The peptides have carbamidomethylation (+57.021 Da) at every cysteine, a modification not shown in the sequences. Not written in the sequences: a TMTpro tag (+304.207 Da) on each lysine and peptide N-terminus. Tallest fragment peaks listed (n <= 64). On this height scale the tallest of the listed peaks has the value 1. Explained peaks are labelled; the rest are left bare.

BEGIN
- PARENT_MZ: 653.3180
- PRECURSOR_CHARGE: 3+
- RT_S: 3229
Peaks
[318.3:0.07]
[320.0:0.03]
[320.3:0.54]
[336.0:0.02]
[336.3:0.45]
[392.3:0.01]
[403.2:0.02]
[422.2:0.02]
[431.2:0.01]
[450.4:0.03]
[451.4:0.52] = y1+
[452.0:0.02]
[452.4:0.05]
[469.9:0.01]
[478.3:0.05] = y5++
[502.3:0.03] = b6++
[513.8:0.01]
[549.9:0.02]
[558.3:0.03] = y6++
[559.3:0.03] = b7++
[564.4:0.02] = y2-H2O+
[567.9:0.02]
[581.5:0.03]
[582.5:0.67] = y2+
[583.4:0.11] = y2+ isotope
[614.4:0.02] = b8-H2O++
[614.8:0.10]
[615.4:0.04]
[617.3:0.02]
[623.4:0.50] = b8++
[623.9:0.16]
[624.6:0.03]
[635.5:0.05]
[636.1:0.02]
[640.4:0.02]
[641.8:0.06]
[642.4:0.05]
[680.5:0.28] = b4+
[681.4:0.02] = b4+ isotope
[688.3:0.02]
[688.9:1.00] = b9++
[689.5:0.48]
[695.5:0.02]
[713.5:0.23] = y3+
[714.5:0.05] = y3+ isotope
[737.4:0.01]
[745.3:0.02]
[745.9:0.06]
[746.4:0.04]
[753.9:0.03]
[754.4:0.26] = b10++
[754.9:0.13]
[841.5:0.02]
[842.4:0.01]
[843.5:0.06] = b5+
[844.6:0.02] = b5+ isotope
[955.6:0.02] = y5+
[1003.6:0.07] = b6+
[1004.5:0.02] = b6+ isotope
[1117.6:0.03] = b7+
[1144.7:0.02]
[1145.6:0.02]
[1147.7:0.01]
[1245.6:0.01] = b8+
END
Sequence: SSSNYCNQMMK, 0.99
Modified residues: only the fixed ones
Precursor error: -1.6 ppm
Backbone bonds with an ion: 7 of 10
Species: Bos taurus

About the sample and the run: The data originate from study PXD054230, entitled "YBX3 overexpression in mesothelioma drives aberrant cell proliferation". The specimen is from Homo sapiens. Recorded for this sample: material: cultured cells; extract: OOPS interface (RNA-bound proteins); mixed conditions: mesothelioma patient-derived cell lines 7T, 8T, 13T and healthy primary control cells. Proteolytic enzyme: trypsin. Instrument: Orbitrap Fusion Lumos (fragmentation by CID). Fragment masses are of low resolution, good to about 0.5 m/z.